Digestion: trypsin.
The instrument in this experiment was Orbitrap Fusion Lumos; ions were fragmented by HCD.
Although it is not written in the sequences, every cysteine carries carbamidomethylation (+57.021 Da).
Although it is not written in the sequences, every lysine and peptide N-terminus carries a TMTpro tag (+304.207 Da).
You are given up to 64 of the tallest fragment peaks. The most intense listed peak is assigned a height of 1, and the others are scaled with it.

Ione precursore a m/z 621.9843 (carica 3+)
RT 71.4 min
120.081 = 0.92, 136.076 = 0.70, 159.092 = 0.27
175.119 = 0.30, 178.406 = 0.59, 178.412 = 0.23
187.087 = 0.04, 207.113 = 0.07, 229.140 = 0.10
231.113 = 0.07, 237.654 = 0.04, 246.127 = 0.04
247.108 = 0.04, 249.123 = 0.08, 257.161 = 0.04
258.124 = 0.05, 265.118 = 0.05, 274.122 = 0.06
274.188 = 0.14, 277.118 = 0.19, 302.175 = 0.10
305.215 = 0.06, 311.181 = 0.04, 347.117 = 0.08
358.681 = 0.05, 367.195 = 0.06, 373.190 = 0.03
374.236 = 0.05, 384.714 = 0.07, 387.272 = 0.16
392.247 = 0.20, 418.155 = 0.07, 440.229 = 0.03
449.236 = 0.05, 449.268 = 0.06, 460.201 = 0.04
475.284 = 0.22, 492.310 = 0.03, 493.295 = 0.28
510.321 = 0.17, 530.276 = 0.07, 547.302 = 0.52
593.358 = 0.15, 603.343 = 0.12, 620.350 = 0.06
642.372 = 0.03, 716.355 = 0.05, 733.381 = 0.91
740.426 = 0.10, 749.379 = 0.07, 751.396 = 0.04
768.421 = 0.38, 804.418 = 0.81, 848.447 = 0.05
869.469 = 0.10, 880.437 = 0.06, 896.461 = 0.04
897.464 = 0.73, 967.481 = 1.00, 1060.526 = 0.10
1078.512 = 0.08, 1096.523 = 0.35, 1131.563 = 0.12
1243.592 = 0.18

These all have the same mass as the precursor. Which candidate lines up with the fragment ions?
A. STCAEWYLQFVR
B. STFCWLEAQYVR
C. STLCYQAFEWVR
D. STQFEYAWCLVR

Option: D; peptide: STQFEYAWCLVR. Series b and y, matched ions: 4 for A, 4 for B, 4 for C and 16 for D.

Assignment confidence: very strong, 99%
Labelled peaks: 175.119 y1, 274.188 y2, 387.272 y3, 547.302 y4, 733.381 y5, 367.195 y5(2+), 804.418 y6, 967.481 y7, 1096.523 y8, 1243.592 y9, 392.247 b1, 493.295 b2, 768.421 b4, 897.464 b5, 1060.526 b6, 1131.563 b7, 257.161 y2-NH3, 530.276 y4-NH3, 716.355 y5-NH3, 358.681 y5-NH3(2+), 1078.512 y8-H2O, 475.284 b2-H2O, 603.343 b3-H2O, 751.396 b4-NH3, 880.437 b5-NH3, 593.358 a3, 740.426 a4, 869.469 a5, 246.127 internal CL-CO, 249.123 internal FE-CO, 258.124 internal AW, 274.122 internal CL, 277.118 internal FE, 347.117 internal WC, 373.190 internal CLV, 418.155 internal AWC, 460.201 internal WCL, 120.081 imm. F, 136.076 imm. Y, 159.092 imm. W, 305.215 whole tag